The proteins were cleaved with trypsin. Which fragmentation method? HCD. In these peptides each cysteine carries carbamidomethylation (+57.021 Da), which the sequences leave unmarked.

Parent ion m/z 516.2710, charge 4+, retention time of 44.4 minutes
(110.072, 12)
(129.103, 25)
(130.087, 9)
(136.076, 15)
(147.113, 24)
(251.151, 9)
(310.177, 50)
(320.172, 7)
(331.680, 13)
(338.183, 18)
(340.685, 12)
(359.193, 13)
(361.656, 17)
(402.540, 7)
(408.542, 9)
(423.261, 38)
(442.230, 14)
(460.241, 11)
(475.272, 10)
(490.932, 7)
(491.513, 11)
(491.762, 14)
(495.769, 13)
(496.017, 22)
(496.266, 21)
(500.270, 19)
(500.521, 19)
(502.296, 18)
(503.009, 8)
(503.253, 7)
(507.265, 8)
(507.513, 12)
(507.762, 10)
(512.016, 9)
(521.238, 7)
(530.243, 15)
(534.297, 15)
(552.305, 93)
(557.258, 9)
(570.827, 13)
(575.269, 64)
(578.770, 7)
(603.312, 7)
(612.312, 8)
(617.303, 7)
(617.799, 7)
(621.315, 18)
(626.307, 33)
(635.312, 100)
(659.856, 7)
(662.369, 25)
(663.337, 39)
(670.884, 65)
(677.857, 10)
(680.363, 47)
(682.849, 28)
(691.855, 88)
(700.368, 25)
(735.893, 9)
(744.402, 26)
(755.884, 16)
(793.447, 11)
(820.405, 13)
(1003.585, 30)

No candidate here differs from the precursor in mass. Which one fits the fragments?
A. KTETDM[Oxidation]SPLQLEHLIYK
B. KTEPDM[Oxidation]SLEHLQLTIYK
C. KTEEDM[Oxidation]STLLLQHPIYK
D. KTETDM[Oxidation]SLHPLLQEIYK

D, which is KTETDM[Oxidation]SLHPLLQEIYK.

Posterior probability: 99%
Assigned peaks: 110.072: imm. H; 129.103: y1-18; 130.087: y1-17; 136.076: imm. Y; 147.113: y1; 251.151: int. LH; 310.177: y2; 320.172: int. SLH-18; 331.680: y5-18^2+; 338.183: int. SLH; 340.685: y5^2+; 359.193: b3; 361.656: b6^2+; 423.261: y3; 442.230: b4-18; 460.241: b4; 500.270: precursor-64^4+; 500.521: precursor-64^4+ 13C; 502.296: y8^2+; 512.016: precursor-17^4+; 521.238: b9-18^2+; 530.243: b9^2+; 534.297: y4-18; 552.305: y4; 557.258: b5-18; 570.827: y9^2+; 575.269: b5; 578.770: b10^2+; 626.307: b11-18^2+; 635.312: b11^2+; 662.369: y11-17^2+; 663.337: y5-17; 670.884: y11^2+; 680.363: y5; 682.849: b12-18^2+; 691.855: b12^2+; 735.893: y12-17^2+; 744.402: y12^2+; 755.884: b13^2+; 793.447: y6; 820.405: b14^2+; 1003.585: y8